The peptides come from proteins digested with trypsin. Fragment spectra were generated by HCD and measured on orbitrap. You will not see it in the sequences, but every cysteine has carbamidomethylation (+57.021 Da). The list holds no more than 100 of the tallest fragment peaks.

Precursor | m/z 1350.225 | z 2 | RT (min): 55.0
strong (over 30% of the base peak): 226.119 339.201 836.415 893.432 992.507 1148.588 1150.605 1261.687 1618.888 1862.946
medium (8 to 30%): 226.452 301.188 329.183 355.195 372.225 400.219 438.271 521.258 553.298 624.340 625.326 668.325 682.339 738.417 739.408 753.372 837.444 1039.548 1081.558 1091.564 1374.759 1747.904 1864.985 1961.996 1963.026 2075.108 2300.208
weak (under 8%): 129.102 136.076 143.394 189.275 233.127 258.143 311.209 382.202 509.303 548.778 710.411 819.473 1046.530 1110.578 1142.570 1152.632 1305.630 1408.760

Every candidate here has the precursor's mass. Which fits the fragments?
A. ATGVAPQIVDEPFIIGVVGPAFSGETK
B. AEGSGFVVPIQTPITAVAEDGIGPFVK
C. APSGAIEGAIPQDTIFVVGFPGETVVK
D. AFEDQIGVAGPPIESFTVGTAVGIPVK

ATGVAPQIVDEPFIIGVVGPAFSGETK, candidate A.

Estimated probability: 0.99
Ion assignments:
129.102: y1-H2O
226.119: int. PQ
258.143: int. TGV
301.188: a4
329.183: b4
339.201: int. PQI
372.225: a5
382.202: b5-H2O
400.219: b5
438.271: int. PQIV
521.258: y5
553.298: int. PQIVD
625.326: b7
668.325: y6
682.339: int. PQIVDE
738.417: b8
819.473: b9-H2O
836.415: y8
893.432: y9
992.507: y10
1081.558: b11
1091.564: y11
1148.588: y12
1150.605: y22++
1261.687: y13
1374.759: y14
1618.888: y16
1747.904: y17
1862.946: y18
1961.996: y19
2075.108: y20
2300.208: y22